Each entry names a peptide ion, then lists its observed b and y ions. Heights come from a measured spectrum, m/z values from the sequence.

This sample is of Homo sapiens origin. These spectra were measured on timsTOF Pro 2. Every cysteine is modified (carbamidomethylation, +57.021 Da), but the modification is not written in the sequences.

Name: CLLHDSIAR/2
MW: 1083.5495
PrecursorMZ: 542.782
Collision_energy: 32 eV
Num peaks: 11
246.156 67 y2
274.122 59 b2
359.240 42 y3
387.206 20 b3
446.272 47 y4
561.299 98 y5
639.292 35 b5
698.358 100 y6
811.442 54 y7
839.408 28 b7
924.526 39 y8

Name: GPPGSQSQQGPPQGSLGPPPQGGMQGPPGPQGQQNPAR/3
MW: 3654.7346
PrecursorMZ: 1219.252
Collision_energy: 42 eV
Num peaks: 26
343.209 39 y3
457.252 40 y4
585.310 33 y5
623.818 64 y12^2+
652.329 83 y13^2+
716.358 75 y14^2+
739.337 36 b8
770.390 77 y7
838.900 100 y17^2+
867.396 41 b9
924.417 79 b10
951.455 95 y19^2+
995.502 27 y9
999.982 57 y20^2+
1048.508 34 y21^2+
1052.523 15 y10
1077.019 40 y22^2+
1133.561 26 y23^2+
1149.576 51 y11
1246.629 35 y12
1303.650 35 y13
1318.143 65 y27^2+
1503.719 29 b16
1562.749 32 y15
1657.793 26 b18
1676.792 59 y17

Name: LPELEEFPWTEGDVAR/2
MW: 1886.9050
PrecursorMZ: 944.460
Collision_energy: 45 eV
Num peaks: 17
340.187 100 b3
345.224 27 y3
453.271 89 b4
460.251 71 y4
517.273 68 y5
582.313 87 b5
646.315 47 y6
711.356 78 b6
747.363 91 y7
858.424 40 b7
933.442 87 y8
1030.495 66 y9
1141.556 47 b9
1177.564 45 y10
1306.606 50 y11
1435.649 41 y12
1677.776 44 y14

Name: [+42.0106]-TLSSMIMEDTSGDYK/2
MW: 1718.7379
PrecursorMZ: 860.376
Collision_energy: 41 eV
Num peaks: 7
310.176 100 y2
425.203 71 y3
785.331 48 y7
806.379 71 b7
914.374 62 y8
935.421 66 b8
1410.576 47 b13

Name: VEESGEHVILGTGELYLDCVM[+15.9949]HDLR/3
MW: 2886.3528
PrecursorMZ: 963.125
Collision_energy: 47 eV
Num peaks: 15
288.203 38 y2
540.289 44 y4
626.314 62 b12^2+
631.257 88 b6
719.346 100 b14^2+
867.384 75 b8
897.911 42 y15^2+
946.423 42 y7
954.453 43 y16^2+
1051.491 64 b19^2+
1061.450 27 y8
1174.543 31 b21^2+
1337.598 12 y10
1437.686 37 b14
1450.682 17 y11

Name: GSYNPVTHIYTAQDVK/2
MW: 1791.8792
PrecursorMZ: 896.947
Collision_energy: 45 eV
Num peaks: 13
422.167 88 b4
489.267 37 y4
519.220 90 b5
618.288 86 b6
661.352 56 y6
719.336 93 b7
824.415 100 y7
856.395 54 b8
937.499 50 y8
1074.558 88 y9
1175.605 22 y10
1233.590 42 b11
1371.727 21 y12

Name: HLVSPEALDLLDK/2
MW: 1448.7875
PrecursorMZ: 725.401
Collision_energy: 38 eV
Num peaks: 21
251.150 100 b2
262.140 52 y2
350.219 28 b3
375.224 40 y3
437.251 58 b4
488.308 75 y4
603.335 34 y5
663.346 69 b6
716.419 44 y6
734.383 35 b7
787.456 23 y7
847.467 64 b8
916.499 35 y8
962.494 62 b9
1013.551 77 y9
1075.578 20 b10
1100.583 72 y10
1188.662 27 b11
1199.652 78 y11
1303.689 18 b12
1312.736 22 y12

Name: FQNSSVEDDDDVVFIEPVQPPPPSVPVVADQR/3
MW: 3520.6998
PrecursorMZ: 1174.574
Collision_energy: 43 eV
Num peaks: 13
418.204 38 y3
564.241 46 b5
582.822 59 y11^2+
679.875 100 y13^2+
687.378 50 y6
743.904 50 y14^2+
784.431 38 y7
841.965 75 y16^2+
906.486 73 y17^2+
1261.690 5 y12
1351.528 23 b12
1358.743 77 y13
1450.597 25 b13

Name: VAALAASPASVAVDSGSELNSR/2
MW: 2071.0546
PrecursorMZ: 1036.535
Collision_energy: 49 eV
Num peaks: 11
376.194 78 y3
426.271 45 b5
489.278 42 y4
497.308 71 b6
584.340 81 b7
762.374 84 y7
839.462 56 b10
849.406 10 y8
1134.539 100 y11
1233.607 22 y12
1488.729 92 y15